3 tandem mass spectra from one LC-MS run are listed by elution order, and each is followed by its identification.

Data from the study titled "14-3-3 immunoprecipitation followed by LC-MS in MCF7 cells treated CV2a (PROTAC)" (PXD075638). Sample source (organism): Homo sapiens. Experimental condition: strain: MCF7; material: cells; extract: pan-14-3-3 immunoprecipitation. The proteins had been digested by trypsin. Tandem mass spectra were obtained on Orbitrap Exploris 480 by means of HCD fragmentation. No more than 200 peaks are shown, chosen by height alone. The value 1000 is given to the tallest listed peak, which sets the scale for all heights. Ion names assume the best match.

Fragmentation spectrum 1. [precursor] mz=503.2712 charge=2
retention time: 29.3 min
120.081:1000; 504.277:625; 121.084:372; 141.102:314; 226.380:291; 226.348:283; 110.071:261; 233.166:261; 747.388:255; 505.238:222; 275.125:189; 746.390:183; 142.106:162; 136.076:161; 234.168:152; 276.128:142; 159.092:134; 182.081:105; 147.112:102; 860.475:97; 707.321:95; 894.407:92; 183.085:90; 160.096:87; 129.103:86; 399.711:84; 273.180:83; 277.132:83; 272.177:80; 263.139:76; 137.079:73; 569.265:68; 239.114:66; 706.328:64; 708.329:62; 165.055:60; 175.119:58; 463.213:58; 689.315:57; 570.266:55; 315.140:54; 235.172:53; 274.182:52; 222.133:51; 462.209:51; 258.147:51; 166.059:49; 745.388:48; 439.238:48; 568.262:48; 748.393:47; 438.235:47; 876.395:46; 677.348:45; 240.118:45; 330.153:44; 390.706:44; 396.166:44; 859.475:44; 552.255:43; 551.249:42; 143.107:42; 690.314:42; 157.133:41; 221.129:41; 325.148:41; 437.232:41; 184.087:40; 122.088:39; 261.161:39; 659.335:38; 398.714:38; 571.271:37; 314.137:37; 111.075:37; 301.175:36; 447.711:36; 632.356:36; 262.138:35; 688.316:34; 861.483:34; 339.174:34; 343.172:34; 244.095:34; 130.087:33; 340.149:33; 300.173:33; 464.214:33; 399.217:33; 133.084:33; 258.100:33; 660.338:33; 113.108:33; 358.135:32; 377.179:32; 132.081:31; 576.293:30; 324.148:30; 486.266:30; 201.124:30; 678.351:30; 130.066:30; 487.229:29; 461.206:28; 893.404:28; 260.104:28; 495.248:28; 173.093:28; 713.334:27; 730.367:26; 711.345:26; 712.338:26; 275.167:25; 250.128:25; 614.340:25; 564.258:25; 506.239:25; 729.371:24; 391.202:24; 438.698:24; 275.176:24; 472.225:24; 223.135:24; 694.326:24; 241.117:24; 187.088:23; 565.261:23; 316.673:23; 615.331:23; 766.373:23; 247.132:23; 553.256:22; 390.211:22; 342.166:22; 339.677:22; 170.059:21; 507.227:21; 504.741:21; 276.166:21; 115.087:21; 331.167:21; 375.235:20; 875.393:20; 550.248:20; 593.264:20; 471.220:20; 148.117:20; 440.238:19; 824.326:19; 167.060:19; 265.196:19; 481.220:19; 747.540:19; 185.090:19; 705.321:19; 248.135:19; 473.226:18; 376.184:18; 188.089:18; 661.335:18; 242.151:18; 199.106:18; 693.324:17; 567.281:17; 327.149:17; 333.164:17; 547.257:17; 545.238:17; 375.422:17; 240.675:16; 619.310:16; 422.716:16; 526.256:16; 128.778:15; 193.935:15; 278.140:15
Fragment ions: y(1) +K 147.112; y(2) +N 261.161; b(2) +KE 258.147; b(4) +VE 486.266; b(5) +K 614.340; b(6) +M 745.388; y(1)-H2O 129.103; y(1)-NH3 130.087; b(2)-NH3 241.117; y(1) iso1 148.117
Ranking:
#1 KEVEKMNK 0.90
Mods: none | Species: Homo sapiens | Stretches of unproven order: K1-E2, V3-E4

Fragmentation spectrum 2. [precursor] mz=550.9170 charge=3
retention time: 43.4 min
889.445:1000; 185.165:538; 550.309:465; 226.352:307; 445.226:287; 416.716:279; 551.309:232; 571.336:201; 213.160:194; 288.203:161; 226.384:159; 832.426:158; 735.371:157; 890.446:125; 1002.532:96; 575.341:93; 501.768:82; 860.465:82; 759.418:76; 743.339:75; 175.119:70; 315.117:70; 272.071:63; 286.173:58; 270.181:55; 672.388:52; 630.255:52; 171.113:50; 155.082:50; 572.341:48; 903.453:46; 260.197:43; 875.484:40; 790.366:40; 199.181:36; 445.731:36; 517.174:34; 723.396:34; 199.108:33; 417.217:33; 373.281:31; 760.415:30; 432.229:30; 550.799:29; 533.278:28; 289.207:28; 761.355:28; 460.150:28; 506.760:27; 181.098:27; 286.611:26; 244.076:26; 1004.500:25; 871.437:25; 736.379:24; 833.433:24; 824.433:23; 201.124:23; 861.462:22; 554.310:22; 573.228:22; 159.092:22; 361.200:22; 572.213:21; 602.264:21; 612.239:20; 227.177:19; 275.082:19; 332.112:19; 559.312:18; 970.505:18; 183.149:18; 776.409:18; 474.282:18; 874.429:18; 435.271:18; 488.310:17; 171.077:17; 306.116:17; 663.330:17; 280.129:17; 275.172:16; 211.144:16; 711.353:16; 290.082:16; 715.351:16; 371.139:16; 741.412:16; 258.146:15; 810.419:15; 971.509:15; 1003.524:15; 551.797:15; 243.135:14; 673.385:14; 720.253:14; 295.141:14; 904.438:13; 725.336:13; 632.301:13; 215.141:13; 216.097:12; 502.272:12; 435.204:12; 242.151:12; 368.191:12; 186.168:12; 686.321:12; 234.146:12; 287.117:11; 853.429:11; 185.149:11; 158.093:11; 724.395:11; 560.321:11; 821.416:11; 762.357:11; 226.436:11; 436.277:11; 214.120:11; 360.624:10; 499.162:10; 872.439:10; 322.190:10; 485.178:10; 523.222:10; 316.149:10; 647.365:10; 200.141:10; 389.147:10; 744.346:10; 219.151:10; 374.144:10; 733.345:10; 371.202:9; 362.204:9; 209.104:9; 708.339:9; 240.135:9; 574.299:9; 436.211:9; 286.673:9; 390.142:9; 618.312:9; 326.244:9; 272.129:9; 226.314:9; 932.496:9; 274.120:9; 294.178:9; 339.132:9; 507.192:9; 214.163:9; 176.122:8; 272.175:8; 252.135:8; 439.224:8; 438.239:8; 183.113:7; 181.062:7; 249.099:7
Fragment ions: y(1) +R 175.119; y(2) +W 361.200; y(3) +L 474.282; y(4) +P 571.336; y(4)++ 286.173; y(5) +T 672.388; y(6) +S 759.418; y(7) +T 860.465; y(13)++ 761.355; b(2) +EC(+57.02) 290.082; b(3) +V 389.147; b(6) +NC(+57.02)G 720.253; y(1)-NH3 158.093; y(4)-NH3 554.310; y(6)-H2O 741.412; y(6)-H2O++ 371.202; y(9)-H2O 970.505; b(2)-H2O 272.071; b(3)-H2O 371.139; b(4)-H2O 485.178; imm(W) 159.092; y(1) iso1 176.122; y(4)++ iso1 286.673; y(2) iso1 362.204; y(4) iso1 572.341; y(5) iso1 673.385; y(6) iso1 760.415; y(7) iso1 861.462; y(9)-H2O iso1 971.509
Ranking:
#1 EC(+57.02)VNC(+57.02)GATSTPLWR 0.90
Mods: carbamidomethylation on C2 and carbamidomethylation on C5 | Species: Homo sapiens | Stretches of unproven order: N4-G6
Probably co-isolated: VLGPC(+57.02)SDILK (2+), giving b(2) 213.160; y(2) 260.197; b(3) 270.181; y(3) 373.281; y(4) 488.310; y(5) 575.341; y(6) 735.371; y(7) 832.426; y(8) 889.445; y(9) 1002.532

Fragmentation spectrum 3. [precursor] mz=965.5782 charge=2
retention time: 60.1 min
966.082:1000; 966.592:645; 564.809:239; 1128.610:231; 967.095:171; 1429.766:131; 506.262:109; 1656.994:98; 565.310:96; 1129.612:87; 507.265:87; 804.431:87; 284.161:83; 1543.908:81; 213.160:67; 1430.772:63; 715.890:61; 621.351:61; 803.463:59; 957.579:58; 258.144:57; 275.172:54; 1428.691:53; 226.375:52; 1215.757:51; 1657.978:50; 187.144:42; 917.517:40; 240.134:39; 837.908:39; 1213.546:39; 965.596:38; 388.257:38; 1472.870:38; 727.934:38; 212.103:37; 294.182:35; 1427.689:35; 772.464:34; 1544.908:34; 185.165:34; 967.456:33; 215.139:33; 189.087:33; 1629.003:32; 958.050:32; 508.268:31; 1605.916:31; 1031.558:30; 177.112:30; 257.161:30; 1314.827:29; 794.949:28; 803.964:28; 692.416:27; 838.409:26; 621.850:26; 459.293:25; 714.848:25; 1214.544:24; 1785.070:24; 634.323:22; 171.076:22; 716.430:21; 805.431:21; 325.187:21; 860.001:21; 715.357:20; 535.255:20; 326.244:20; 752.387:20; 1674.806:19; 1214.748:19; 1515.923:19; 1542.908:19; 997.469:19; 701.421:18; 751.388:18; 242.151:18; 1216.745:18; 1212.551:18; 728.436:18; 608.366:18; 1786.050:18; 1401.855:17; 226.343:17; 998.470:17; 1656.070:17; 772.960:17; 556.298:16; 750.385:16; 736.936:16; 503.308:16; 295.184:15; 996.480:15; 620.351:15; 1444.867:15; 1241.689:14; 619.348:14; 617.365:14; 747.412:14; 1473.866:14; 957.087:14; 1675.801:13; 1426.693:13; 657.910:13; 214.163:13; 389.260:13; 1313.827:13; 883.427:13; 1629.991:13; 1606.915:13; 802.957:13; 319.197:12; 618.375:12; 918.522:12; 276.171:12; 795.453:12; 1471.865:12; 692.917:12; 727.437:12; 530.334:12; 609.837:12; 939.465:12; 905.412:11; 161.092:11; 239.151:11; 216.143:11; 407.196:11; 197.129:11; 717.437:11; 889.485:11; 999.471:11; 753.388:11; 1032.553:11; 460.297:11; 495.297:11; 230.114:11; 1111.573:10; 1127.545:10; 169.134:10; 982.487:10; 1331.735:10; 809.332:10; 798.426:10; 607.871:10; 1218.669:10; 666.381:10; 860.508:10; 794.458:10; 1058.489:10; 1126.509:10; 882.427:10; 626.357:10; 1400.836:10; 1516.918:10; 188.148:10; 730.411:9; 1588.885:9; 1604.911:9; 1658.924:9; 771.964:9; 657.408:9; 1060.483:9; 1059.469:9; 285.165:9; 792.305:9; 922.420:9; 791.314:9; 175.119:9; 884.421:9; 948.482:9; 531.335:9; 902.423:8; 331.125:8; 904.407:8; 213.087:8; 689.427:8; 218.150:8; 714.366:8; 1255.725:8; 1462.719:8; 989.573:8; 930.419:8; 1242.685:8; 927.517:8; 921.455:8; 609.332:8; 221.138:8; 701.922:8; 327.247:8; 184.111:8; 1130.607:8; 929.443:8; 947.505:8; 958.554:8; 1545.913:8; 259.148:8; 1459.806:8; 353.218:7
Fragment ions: y(2) +QK 275.172; y(3) +L 388.257; y(4) +A 459.293; y(5) +A 530.334; y(6) +S 617.365; y(7) +V 716.430; y(15) 1604.911; y(15)++ 802.957; b(2) +VI 213.160; b(3) +L 326.244; b(11)++ 607.871; b(12)++ +V 657.408; b(13) +S 1400.836; b(14) +A 1471.865; b(15) +A 1542.908; b(15)++ 771.964; y(2)-H2O 257.161; y(2)-NH3 258.144; y(12)-NH3++ 619.348; y(15)-NH3++ 794.458; b(14)-H2O++ 727.437; b(14)-NH3++ 727.934; a(2) 185.165; b(2) iso1 214.163; y(2)-NH3 iso1 259.148; b(3) iso1 327.247; y(3) iso1 389.260; y(4) iso1 460.297; y(5) iso1 531.335; b(12)++ iso1 657.910; y(7) iso1 717.437; b(14)-NH3++ iso1 728.436
Ranking:
#1 VILPPRPVLNDVSAALQK 0.90
Mods: none | Stretches of unproven order: V1-I2, P4-D11, Q17-K18